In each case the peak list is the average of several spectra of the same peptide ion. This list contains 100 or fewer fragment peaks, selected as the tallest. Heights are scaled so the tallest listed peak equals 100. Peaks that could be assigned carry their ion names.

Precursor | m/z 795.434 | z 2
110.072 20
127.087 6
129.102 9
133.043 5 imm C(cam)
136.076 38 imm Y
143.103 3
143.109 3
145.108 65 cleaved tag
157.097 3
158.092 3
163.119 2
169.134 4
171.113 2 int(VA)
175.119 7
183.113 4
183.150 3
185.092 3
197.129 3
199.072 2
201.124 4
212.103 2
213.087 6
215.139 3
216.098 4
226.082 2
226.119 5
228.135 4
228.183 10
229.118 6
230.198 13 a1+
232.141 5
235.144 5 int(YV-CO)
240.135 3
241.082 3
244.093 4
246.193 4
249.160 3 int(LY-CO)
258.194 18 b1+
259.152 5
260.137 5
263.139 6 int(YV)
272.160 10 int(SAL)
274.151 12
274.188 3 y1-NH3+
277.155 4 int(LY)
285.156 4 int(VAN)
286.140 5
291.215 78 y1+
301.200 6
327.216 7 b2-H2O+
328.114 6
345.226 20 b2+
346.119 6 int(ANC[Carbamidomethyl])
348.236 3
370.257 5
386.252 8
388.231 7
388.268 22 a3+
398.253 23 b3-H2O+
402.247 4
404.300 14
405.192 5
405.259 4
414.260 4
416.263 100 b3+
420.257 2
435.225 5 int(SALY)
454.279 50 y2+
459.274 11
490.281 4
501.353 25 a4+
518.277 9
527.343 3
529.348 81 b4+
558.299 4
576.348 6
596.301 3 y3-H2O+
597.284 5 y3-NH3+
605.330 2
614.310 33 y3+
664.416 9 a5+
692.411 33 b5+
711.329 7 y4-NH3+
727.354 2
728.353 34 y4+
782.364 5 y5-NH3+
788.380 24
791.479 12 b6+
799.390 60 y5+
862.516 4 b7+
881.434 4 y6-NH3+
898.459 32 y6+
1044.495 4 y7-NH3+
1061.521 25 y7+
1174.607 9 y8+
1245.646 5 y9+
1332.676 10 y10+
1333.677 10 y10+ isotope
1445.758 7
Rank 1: [iTRAQ4plex]-ISALYVANC[Carbamidomethyl]YK[iTRAQ4plex]
Estimated confidence: 99%
Explained intensity: 75% | Cleavages seen: 10 of 10 | Protein match: Serine-repeat antigen protein 5 (SERA5, Q9TY95) | Protein's organism: Plasmodium falciparum | Stretches of unproven order: none

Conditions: The sample was prepared from Plasmodium falciparum. Fragmentation used: HCD.